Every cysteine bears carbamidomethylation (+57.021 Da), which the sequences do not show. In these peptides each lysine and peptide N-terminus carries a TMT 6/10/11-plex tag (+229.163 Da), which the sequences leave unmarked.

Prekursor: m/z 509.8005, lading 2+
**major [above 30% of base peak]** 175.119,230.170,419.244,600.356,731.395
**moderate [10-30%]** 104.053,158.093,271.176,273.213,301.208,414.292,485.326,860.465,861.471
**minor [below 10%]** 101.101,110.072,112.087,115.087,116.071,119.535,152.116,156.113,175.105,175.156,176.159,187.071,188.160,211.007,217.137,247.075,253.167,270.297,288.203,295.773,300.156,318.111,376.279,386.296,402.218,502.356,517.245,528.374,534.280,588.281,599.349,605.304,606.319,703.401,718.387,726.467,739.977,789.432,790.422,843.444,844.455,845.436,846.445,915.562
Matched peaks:
175.12 → y_1
288.20 → y_2
419.24 → y_3
605.30 → y_5
718.39 → y_6
301.21 → b_1
414.29 → b_2
485.33 → b_3
600.36 → b_4
731.40 → b_5
158.09 → y_1-NH3
271.18 → y_2-NH3
402.22 → y_3-NH3
517.25 → y_4-NH3
588.28 → y_5-NH3
273.21 → a_1
386.30 → a_2
703.40 → a_5
187.07 → internal-AD
247.08 → internal-DM
300.16 → internal-IAD
318.11 → internal-ADM
104.05 → imm M
112.09 → imm R-NH3
230.17 → tag ion
Possible peptides:
* AIADMLR, 0.99
Chemical formula: C41[13C]4H80N11[15N]O12S
Calculated monoisotopic mass: 1017.5844 Da
Error: +2.0 ppm
Protein match: Talin-1 (TLN1, Q9Y490)
Position in protein: 2211-2217
Observed mass: 1017.586 Da

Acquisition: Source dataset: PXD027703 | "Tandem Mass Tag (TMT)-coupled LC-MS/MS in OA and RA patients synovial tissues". Sample source (organism): Homo sapiens. Sample conditions: run type: fraction series; material: synovial tissue; mixed groups: rheumatoid arthritis pools and osteoarthritis pools; extract: high pH reversed-phase peptide fraction. Proteins were cut into peptides with trypsin. The peptide ions were fragmented by HCD; the mass spectrometer was Q Exactive.